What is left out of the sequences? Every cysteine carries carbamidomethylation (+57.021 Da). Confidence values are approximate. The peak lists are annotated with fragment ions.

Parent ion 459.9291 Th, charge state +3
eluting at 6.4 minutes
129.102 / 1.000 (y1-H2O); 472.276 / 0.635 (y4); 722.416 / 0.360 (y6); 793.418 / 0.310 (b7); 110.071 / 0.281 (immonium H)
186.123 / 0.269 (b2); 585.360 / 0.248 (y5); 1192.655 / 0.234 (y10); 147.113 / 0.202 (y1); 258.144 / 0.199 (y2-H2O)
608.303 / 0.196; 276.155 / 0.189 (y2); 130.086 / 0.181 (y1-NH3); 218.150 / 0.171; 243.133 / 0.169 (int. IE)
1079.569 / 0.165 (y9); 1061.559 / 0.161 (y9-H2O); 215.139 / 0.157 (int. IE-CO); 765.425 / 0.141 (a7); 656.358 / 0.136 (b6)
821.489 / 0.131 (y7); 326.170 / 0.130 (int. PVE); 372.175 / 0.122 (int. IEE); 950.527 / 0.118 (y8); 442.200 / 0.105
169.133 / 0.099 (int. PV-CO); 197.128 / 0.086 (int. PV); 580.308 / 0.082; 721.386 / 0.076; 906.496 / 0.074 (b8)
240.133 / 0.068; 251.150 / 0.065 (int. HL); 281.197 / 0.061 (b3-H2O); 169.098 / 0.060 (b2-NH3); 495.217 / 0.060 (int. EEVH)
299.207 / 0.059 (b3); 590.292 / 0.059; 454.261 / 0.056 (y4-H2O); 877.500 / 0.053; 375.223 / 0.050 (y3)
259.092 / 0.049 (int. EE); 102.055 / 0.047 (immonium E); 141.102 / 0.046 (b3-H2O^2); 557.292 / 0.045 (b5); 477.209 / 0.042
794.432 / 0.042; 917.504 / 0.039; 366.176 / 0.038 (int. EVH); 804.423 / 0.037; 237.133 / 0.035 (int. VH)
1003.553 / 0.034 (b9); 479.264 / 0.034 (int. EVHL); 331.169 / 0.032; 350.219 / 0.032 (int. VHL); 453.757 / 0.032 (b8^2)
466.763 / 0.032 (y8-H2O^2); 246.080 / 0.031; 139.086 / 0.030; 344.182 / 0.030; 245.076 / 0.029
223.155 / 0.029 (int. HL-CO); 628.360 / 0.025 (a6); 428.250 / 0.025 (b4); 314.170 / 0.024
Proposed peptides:
- GKIEEVHLPVEK (0.99)
Monoisotopic mass: 1376.7664 Da | Backbone bonds with an ion: 10 of 11 | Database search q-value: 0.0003 | Order not fixed by the main ion series: G1-K2

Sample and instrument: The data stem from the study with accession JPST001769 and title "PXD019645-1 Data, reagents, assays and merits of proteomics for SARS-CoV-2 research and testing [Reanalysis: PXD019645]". Enzymatic digestion was performed using trypsin. Which instrument? Orbitrap Fusion Lumos.